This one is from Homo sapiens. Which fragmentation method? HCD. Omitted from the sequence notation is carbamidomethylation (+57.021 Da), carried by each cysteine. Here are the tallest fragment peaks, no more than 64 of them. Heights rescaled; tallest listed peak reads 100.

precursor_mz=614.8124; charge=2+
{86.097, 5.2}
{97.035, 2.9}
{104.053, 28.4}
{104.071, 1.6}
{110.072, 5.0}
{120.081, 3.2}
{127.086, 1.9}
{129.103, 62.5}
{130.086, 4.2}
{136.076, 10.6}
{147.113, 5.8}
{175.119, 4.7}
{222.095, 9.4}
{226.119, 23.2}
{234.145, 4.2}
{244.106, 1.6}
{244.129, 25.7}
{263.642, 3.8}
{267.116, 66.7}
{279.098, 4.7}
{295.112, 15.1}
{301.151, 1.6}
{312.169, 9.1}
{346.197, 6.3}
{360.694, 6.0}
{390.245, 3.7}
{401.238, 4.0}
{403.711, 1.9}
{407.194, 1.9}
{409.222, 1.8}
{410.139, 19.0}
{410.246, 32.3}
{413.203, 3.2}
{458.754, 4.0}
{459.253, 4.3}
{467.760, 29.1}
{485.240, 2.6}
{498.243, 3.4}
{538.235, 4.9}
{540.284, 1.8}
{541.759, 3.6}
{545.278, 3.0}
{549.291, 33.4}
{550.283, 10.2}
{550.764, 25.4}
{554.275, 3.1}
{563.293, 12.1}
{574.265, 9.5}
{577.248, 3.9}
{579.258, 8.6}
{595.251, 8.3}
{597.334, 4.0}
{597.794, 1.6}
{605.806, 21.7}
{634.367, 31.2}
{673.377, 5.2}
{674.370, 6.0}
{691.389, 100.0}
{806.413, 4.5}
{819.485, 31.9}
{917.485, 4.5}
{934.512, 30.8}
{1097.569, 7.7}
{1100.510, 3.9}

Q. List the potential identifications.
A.
1. MYDKGPFRSK (99%)

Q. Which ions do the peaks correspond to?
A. 147.113 y(1) | 234.145 y(2) | 390.245 y(3) | 634.367 y(5) | 691.389 y(6) | 346.197 y(6)^2 | 819.485 y(7) | 410.246 y(7)^2 | 934.512 y(8) | 467.760 y(8)^2 | 1097.569 y(9) | 549.291 y(9)^2 | 295.112 b(2) | 410.139 b(3) | 538.235 b(4) | 595.251 b(5) | 498.243 b(8)^2 | 541.759 b(9)^2 | 129.103 y(1)-H2O | 130.086 y(1)-NH3 | 673.377 y(6)-H2O | 401.238 y(7)-H2O^2 | 917.485 y(8)-NH3 | 458.754 y(8)-H2O^2 | 540.284 y(9)-H2O^2 | 577.248 b(5)-H2O | 267.116 a(2) | 605.806 p-H2O^2 | 244.129 internal DK | 279.098 internal YD | 301.151 internal DKG | 407.194 internal YDK | 104.053 imm M | 120.081 imm F | 136.076 imm Y | 459.253 y(8)-H2O^2 isotope

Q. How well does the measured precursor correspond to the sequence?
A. Since the calculated m/z is 614.8108, the error works out to +2.6 ppm.

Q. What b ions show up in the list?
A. b2, b3, b4, b5, b8 and b9.

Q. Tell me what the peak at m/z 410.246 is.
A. The peak at m/z 410.246 is the ion y(7)^2, which here means the last 7 residues (KGPFRSK), charge 2+.

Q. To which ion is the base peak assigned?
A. The peak at m/z 691.389 is assigned to y(6), which represents the last 6 residues (GPFRSK), charge 1+.